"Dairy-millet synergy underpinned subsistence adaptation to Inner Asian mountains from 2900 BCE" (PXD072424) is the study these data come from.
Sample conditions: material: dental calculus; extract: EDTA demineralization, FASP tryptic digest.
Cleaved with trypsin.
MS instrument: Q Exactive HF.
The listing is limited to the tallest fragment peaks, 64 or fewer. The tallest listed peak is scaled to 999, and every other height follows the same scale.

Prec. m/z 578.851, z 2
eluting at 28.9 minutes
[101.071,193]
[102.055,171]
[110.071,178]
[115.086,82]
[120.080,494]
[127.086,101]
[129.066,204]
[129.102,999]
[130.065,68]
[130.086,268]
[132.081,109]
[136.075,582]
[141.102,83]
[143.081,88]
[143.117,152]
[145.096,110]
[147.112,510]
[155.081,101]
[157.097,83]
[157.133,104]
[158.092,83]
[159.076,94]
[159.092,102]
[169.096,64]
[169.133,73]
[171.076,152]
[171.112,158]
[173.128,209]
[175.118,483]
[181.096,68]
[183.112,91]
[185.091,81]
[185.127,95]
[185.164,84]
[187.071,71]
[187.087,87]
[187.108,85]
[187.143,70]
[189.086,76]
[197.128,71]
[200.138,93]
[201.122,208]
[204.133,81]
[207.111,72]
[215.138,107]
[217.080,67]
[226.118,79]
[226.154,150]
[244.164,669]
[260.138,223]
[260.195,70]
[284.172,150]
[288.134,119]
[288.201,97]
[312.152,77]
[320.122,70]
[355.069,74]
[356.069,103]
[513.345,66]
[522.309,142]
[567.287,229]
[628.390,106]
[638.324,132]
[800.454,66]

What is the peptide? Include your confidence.
ISEAKLTGIPK
Posterior probability: 0.99

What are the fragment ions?
* 129.102 = y1-H2O
* 244.164 = y2
* 147.112 = y1
* 130.086 = y1-NH3
* 173.128 = a2
* 201.122 = b2
* 102.055 = imm E
* 226.154 = y2-H2O
* 522.309 = y10^2+
* 183.112 = b2-H2O
* 312.152 = b3-H2O
* 800.454 = b8